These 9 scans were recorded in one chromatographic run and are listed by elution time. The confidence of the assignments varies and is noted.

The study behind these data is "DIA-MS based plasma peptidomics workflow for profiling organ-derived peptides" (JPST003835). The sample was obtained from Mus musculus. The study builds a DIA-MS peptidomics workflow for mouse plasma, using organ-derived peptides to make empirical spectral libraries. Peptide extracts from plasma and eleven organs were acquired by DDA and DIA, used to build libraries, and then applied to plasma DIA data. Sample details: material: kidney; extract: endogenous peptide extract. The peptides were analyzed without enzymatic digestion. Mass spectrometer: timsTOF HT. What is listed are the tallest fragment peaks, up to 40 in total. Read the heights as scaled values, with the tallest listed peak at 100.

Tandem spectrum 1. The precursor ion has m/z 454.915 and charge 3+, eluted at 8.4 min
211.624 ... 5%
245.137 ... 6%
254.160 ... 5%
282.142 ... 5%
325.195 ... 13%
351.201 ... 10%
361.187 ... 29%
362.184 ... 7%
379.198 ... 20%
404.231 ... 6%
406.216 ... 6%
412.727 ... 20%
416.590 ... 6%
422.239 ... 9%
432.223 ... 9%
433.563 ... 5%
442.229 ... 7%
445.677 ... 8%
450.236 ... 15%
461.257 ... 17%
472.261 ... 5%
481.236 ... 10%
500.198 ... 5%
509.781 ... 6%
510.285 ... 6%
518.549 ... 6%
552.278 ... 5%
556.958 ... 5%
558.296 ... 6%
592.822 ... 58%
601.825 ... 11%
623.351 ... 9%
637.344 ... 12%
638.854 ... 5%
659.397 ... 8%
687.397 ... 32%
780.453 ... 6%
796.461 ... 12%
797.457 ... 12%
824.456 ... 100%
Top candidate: RPAPPPAHPPPSAA (near certain, 99%)
Matched intensity: 67% | Bonds covered: 8 of 13 | Species: Mus musculus | Order taken from the database: R1-P2, P4-A7, P11-S12
Explained peaks:
ion	m/z
y5	442.229
b2	254.160
b3	325.195
b7	687.397
b8	824.456
b8++	412.727
b9++	461.257
b10++	509.781
b12++	601.825
b13++	637.344
b12-H2O++	592.822
a7	659.397
a8	796.461
int(PPPS)	379.198
int(PPPSA)	450.236
b10++ M+1	510.285
a8 M+1	797.457

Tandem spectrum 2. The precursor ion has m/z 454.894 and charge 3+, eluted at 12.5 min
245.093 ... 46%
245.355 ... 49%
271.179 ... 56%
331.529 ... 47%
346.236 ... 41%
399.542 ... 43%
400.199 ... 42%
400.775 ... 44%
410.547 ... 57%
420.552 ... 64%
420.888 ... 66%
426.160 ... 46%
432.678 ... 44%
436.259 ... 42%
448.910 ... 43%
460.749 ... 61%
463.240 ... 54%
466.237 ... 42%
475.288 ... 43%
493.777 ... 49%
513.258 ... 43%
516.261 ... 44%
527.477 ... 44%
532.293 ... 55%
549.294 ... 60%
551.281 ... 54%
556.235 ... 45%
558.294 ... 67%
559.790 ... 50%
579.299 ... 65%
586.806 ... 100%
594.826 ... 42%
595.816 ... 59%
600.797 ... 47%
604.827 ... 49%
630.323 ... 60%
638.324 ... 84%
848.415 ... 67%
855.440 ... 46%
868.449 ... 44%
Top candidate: SGEDKSNIKAAWG (very likely, 90%)
Matched intensity: 11% | Bonds covered: 3 of 12 | Order taken from the database: G2-I8, K9-A11, W12-G13
Explained peaks:
ion	m/z
y5	532.293
y12++	638.324
b11++	551.281
y11-H2O++	600.797

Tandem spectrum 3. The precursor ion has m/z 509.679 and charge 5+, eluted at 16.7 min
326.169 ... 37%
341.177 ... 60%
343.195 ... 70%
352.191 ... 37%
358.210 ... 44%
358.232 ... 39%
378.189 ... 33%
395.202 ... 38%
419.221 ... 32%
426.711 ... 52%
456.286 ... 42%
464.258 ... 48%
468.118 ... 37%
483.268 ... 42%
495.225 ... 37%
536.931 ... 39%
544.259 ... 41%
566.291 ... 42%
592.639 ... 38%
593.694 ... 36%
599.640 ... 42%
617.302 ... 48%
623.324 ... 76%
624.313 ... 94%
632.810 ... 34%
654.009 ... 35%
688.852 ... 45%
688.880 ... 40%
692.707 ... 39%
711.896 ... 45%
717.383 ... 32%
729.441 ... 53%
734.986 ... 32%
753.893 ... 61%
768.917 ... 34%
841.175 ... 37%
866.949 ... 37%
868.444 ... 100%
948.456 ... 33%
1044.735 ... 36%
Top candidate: IQKTPQIQVYSRHPPENGKPNI (toss-up, 60%)
Explained peaks:
ion	m/z
y3	343.195
y8	868.444
y3-NH3	326.169

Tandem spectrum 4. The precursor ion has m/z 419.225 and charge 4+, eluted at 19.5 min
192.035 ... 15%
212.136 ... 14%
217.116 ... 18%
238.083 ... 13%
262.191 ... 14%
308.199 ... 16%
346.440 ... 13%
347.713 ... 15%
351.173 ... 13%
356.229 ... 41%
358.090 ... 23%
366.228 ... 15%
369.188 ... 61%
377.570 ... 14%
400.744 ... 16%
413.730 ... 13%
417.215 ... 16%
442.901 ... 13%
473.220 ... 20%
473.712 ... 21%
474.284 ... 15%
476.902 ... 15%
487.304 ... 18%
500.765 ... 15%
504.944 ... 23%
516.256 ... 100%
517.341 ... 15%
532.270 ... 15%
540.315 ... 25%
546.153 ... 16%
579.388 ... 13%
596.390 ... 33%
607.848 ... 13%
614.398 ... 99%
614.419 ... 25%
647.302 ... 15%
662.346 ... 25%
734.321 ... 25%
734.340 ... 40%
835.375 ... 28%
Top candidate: QTSMFPRDPKRLTP (very likely, 90%)
Matched intensity: 47% | Bonds covered: 4 of 13 | Species: Mus musculus | Order taken from the database: Q1-F5, P6-D8, K10-L12, T13-P14
Explained peaks:
ion	m/z
y2	217.116
y5	614.398
y6++	356.229
y9++	540.315
y5-H2O	596.390
y6-NH3++	347.713
b8-H2O++	473.220
b8-NH3++	473.712
int(PRD)	369.188
int(FPRD)	516.256
int(MFPR)	532.270

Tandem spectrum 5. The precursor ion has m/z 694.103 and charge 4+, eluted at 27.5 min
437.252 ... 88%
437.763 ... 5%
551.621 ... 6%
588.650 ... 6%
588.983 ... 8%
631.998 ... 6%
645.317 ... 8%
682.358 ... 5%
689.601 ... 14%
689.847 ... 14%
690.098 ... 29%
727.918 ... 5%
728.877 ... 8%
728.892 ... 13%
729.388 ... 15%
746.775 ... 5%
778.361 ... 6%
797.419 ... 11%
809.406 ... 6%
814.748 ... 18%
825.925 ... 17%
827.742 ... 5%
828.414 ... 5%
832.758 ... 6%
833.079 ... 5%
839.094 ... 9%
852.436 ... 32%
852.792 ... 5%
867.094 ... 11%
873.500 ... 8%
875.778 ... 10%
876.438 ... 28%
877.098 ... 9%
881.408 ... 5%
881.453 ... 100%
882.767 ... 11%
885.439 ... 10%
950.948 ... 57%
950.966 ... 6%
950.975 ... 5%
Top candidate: MSLYRTEELGHPRSQDYRLFFK (very likely, 90%)
Matched intensity: 75% | Bonds covered: 10 of 21 | Species: Mus musculus | Order taken from the database: Y4-E7, P12-D16, Y17-F21
Explained peaks:
ion	m/z
y6	873.500
y6++	437.252
y11++	728.892
y12++	797.419
y13++	825.925
y14+++	588.650
y19+++	814.748
y20+++	852.436
y21+++	881.453
b7	881.408
b16++	950.948
b21+++	876.438
prec-H2O++++	689.601
prec-NH3++++	689.847
y14+++ M+1	588.983
prec-NH3++++ M+1	690.098
y11++ M+1	729.388

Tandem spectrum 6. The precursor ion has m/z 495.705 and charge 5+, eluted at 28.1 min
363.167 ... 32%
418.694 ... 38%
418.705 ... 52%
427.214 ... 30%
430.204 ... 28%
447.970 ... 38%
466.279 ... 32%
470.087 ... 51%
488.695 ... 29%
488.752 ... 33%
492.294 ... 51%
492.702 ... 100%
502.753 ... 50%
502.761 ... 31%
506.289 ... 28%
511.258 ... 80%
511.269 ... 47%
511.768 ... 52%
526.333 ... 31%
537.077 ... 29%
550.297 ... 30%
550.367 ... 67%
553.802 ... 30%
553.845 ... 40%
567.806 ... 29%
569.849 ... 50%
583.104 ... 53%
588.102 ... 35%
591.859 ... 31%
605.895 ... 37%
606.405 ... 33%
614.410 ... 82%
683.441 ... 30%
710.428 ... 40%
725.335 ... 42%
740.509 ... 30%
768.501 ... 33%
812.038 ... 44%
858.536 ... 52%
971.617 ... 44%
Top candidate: KASHSRADPALIKKILERKLSL (very likely, 90%)
Matched intensity: 36% | Bonds covered: 7 of 21 | Species: Mus musculus | Order taken from the database: K1-S5, R6-D8, P9-L11, L16-L22
Explained peaks:
ion	m/z
y7	858.536
y8	971.617
y9++	550.367
y10++	614.410
b5	511.258
b8++	427.214
b11++	567.806
y10-NH3++	605.895
b8-NH3++	418.705
b10-NH3++	502.753
prec-NH3^5	492.294
int(SRAD)	430.204

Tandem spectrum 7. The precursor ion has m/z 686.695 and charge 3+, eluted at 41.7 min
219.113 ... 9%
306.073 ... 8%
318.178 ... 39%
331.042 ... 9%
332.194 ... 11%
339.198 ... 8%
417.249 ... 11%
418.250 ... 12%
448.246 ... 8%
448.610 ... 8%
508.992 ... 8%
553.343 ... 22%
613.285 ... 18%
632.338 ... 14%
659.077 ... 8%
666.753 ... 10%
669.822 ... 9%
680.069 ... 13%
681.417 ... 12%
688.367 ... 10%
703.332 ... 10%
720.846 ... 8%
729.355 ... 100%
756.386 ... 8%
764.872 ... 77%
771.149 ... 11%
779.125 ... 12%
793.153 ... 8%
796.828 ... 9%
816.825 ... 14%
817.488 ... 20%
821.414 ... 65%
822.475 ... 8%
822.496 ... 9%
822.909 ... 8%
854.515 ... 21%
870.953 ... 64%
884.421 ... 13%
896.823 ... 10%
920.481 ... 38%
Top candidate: AFVVLAPEFLSHDRDQLT (very likely, 90%)
Matched intensity: 57% | Bonds covered: 7 of 17 | Species: Mus musculus | Order taken from the database: A1-F2, P7-S11, H12-D13, R14-T18
Explained peaks:
ion	m/z
y5	632.338
y7	884.421
y12++	729.355
y13++	764.872
y14++	821.414
y15++	870.953
y16++	920.481
b2	219.113
b3	318.178
b4	417.249
y12-NH3++	720.846

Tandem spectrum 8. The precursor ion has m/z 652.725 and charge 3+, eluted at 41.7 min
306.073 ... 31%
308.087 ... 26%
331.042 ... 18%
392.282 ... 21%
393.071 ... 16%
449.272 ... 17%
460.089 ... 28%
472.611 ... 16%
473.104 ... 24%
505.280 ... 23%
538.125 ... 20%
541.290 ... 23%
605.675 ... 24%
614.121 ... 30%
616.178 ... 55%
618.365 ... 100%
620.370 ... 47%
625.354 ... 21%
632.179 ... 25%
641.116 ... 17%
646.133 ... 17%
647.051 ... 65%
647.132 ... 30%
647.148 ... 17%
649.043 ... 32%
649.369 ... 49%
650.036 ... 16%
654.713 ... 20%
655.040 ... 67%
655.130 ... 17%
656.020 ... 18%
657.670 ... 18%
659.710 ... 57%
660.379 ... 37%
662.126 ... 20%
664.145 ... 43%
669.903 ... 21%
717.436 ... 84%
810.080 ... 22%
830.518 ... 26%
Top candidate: VKKLDILSNDLVINMLK (very likely, 90%)
Matched intensity: 29% | Bonds covered: 4 of 16 | Order taken from the database: V1-D10, N14-K17
Explained peaks:
ion	m/z
y4	505.280
y5	618.365
y6	717.436
y7	830.518
b11++	620.370
b12++	669.903
prec-NH3+++	647.051

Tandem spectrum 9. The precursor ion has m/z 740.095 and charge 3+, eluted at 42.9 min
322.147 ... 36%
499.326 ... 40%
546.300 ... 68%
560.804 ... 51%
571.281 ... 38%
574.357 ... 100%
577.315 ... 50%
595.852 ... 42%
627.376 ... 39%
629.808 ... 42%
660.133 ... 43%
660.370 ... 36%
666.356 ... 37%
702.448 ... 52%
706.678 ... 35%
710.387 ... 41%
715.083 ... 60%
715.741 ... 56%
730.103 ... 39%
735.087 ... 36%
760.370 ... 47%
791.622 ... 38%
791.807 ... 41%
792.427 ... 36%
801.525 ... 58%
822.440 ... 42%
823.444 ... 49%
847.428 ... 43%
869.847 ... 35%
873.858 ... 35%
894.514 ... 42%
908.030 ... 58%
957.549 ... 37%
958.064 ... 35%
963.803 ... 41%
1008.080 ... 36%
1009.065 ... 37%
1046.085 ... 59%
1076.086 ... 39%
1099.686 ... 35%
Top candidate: KMFGIDKDAIVQAVKGLVTKG (very likely, 90%)
Matched intensity: 26% | Bonds covered: 8 of 20 | Species: Mus musculus | Order taken from the database: K1-I5, D6-I10, V11-A13, G16-L17, K20-G21
Explained peaks:
ion	m/z
y6	574.357
y7	702.448
y8	801.525
y11	1099.686
b5	577.315
b17++	908.030
b18++	957.549
b19++	1008.080
y5-H2O	499.326